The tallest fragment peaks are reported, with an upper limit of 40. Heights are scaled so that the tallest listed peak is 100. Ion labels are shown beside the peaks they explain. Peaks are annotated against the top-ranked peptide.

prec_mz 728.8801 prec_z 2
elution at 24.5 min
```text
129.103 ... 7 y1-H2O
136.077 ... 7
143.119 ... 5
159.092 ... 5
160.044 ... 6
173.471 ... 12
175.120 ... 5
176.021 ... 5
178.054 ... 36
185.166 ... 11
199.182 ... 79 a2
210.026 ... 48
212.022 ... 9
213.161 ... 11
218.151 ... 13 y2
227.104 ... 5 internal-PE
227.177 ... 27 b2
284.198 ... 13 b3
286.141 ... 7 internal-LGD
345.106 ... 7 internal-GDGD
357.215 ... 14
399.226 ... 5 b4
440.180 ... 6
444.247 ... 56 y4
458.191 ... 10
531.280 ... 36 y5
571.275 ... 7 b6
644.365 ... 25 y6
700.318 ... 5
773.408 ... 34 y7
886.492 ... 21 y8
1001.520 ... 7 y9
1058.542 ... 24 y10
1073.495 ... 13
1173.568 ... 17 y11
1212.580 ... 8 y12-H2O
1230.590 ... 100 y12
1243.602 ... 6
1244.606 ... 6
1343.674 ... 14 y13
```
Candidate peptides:
  ILGDGDIELSPEAK, 99%
Chemical formula: C63H105N15O24
Error: -0.0 ppm
Intensity explained: 70%
Bond coverage: 11 of 13
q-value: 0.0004
Measured neutral mass: 1455.746 Da
Order not fixed by the main ion series: P11-E12, A13-K14

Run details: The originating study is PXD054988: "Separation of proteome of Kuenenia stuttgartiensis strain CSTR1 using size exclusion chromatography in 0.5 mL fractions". organism=Candidatus Kuenenia stuttgartensis. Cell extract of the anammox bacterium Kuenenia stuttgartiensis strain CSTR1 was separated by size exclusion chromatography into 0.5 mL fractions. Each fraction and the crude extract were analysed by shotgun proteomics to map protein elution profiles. Digest: trypsin. Note that the data were acquired on Orbitrap Fusion with HCD fragmentation.